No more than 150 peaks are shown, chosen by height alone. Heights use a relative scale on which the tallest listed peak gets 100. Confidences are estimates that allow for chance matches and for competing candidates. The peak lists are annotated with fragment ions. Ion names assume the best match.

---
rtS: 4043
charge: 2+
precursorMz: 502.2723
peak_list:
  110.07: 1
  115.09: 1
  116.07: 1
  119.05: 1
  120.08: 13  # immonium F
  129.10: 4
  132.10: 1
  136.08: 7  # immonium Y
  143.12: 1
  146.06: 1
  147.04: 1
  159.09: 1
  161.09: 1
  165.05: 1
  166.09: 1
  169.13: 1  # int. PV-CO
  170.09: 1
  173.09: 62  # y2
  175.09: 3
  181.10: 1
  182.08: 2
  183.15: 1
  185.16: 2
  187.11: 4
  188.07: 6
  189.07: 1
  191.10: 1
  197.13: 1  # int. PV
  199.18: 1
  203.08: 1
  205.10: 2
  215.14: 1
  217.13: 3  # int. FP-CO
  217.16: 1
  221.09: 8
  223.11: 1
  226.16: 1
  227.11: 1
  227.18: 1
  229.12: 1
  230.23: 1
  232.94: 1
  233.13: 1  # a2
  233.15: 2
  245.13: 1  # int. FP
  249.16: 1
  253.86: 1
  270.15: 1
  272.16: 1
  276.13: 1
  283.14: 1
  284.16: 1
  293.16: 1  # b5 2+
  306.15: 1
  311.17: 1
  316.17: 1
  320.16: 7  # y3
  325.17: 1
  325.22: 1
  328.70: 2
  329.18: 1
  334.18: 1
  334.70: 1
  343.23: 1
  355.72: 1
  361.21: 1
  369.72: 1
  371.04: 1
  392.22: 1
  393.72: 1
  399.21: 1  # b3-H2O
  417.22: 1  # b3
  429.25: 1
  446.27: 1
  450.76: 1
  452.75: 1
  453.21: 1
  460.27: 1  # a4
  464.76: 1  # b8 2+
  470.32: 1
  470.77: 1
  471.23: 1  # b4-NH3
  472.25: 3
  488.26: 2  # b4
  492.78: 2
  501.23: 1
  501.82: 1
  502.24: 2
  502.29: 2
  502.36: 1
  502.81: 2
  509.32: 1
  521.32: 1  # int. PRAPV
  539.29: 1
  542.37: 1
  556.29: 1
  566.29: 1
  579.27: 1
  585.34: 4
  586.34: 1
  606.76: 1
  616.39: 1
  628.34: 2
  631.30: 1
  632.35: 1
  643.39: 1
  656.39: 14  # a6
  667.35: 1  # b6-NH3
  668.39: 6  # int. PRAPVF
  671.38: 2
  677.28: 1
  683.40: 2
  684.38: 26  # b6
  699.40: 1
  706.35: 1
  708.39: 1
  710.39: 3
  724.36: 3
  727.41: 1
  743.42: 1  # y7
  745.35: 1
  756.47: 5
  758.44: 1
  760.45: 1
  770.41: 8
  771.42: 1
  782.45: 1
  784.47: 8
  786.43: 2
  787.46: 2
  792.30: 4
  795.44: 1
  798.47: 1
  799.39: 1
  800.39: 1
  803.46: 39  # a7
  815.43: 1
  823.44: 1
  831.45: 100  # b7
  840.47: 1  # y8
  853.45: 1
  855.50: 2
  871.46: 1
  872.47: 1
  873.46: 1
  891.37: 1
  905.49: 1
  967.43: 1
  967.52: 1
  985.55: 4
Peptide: YPRAPVFPG (98%)
Mods: none | Elemental formula: C49H70N12O11 | Calculated mass: 1002.5287 Da | Intensity explained: 64% | Bonds covered: 8 of 8 | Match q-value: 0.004 | From protein: Heterogeneous nuclear ribonucleoprotein U (HNRNPU, Q00839) | Position in protein: 753-761 | Observed mass: 1002.530 Da

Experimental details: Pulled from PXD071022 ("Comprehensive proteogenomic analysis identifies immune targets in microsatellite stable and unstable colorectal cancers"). The sample under study is from Homo sapiens. Experimental condition: material: primary tumor tissue (colon); clinical group: colorectal adenocarcinoma; extract: HLA class I peptides (W6/32 immunoprecipitation). Prep note: protease digestion skipped. Instrument = Orbitrap Ascend.